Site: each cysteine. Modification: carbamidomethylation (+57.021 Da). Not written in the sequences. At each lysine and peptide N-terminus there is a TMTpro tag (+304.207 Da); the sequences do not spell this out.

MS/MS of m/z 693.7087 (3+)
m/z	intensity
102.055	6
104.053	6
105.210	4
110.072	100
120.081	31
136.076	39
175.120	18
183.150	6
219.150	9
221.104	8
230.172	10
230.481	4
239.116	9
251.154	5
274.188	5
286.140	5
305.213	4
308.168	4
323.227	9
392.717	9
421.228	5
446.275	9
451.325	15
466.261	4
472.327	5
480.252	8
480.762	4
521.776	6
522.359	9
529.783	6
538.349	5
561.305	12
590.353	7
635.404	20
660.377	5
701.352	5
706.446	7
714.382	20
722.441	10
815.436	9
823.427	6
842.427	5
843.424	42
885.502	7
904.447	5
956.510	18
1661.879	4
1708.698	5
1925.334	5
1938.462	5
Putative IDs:
#1 FFDEIHTYSPSK: 99%
Elemental formula: C85[13C]14H145N17[15N]4O27; Calculated mass: 2078.0970 Da; Backbone bonds with an ion: 8 of 11; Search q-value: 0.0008; From protein: F-box only protein 42 (Fbxo42, Q6PDJ6); Residues: 206-217; Neutral mass: 2078.104 Da; Residues the ladder does not order: F1-D3, H6-T7
Fragment ions:
102.055	6	imm E
104.053	6	unassigned
105.210	4	unassigned
110.072	100	imm H
120.081	31	imm F
136.076	39	imm Y
175.120	18	unassigned
183.150	6	unassigned
219.150	9	unassigned
221.104	8	HT-H2O internal
230.172	10	unassigned
230.481	4	unassigned
239.116	9	HT internal
251.154	5	IH internal
274.188	5	unassigned
286.140	5	unassigned
305.213	4	cleaved tag
308.168	4	unassigned
323.227	9	unassigned
392.717	9	unassigned
421.228	5	unassigned
446.275	9	unassigned
451.325	15	y1
466.261	4	unassigned
472.327	5	unassigned
480.252	8	unassigned
480.762	4	unassigned
521.776	6	unassigned
522.359	9	unassigned
529.783	6	unassigned
538.349	5	y2
561.305	12	unassigned
590.353	7	unassigned
635.404	20	y3
660.377	5	unassigned
701.352	5	unassigned
706.446	7	unassigned
714.382	20	b3
722.441	10	y4
815.436	9	unassigned
823.427	6	unassigned
842.427	5	unassigned
843.424	42	b4
885.502	7	y5
904.447	5	unassigned
956.510	18	b5
1661.879	4	unassigned
1708.698	5	unassigned
1925.334	5	unassigned
1938.462	5	unassigned

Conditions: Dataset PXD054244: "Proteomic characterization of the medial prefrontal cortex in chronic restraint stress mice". The analysed material came from Mus musculus. The sample: material: medial prefrontal cortex. Cleaved with trypsin. Acquisition was done on Orbitrap Fusion Lumos.